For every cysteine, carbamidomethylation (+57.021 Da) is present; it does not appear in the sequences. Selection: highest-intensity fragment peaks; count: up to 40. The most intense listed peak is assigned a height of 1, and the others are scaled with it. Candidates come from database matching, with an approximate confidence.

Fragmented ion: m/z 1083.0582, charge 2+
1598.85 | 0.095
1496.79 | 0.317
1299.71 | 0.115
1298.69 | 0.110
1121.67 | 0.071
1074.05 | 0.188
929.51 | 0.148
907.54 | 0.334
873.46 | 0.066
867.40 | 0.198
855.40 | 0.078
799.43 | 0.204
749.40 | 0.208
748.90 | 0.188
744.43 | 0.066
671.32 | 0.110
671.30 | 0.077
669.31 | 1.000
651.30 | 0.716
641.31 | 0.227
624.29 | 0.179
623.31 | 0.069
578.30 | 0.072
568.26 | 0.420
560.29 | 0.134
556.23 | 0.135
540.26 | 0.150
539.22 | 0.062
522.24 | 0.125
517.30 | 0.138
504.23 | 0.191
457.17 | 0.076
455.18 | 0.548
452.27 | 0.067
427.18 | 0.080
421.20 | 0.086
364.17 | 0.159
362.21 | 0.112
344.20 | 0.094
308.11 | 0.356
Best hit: FCFLTPTPTNLENILDAAK (90%)
Elemental formula: C98H153N23O30S; Error: +6.7 ppm; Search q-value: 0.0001; Measured neutral mass: 2164.102 Da; Order not shown by the fragments: F1-C2, P6-T7, P8-L11, N13-I14, L15-K19
Matched peaks:
669.31,b5
651.30,b5-H2O
455.18,b3
568.26,b4
308.11,b2
1496.79,y14
641.31,a5
749.40,y14^2+ isotope
799.43,y15^2+
867.40,b7
1074.05,precursor-H2O^2+
748.90,y14^2+
540.26,a4
929.51,y17^2+
517.30,y5
522.24,int CFLT
362.21,int FLT
1298.69,y12
344.20,int FLT-H2O
427.18,a3
873.46,y8
744.43,y7

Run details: Organism: Adineta vaga. Recorded for this sample: material: whole animal soluble protein extract. The protease used was trypsin. Instrument | timsTOF Pro.